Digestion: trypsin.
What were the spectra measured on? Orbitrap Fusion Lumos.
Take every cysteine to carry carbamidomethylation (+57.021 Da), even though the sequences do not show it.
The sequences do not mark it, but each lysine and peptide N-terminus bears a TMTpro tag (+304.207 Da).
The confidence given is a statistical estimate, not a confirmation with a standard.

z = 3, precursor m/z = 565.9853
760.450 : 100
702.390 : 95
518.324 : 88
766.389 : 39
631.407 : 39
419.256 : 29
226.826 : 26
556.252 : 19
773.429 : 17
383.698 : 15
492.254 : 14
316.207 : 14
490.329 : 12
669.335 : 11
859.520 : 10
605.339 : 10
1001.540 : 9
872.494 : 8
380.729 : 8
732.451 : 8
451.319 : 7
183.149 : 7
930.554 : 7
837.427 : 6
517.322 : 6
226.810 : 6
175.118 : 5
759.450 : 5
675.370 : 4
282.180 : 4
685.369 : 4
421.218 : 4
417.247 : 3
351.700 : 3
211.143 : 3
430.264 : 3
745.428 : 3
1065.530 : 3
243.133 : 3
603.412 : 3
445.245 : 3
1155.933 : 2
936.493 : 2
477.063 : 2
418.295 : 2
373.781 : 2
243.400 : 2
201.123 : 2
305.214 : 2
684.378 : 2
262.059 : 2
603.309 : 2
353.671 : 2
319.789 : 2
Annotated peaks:
- 175.12: y1
- 556.25: y4
- 669.34: y5
- 766.39: y6
- 383.70: y6²⁺
- 837.43: y7
- 936.49: y8
- 1065.53: y9
- 419.26: b1
- 518.32: b2
- 631.41: b3
- 760.45: b4
- 859.52: b5
- 930.55: b6
- 421.22: y3-CH4SO
- 492.25: y4-CH4SO
- 605.34: y5-CH4SO
- 702.39: y6-CH4SO
- 351.70: y6-CH4SO²⁺
- 773.43: y7-CH4SO
- 872.49: y8-CH4SO
- 1001.54: y9-CH4SO
- 490.33: a2
- 603.41: a3
- 732.45: a4
- 183.15: internal PL-CO
- 211.14: internal PL
- 243.13: internal IE
- 282.18: internal APL
- 445.25: internal PLAY
- 305.21: intact tag
Possible sequences:
1) NVIEVAPLAYM[Oxidation]R (confidence 0.99)
Modifications: oxidation on M11
Molecular formula: C70[13C]7H127N17[15N]2O21S
Calculated monoisotopic mass: 1694.9350 Da
Error: -0.6 ppm
Explained intensity: 84%
Cleavages seen: 9 of 11
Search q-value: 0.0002
Order not fixed by the main ion series: A9-M11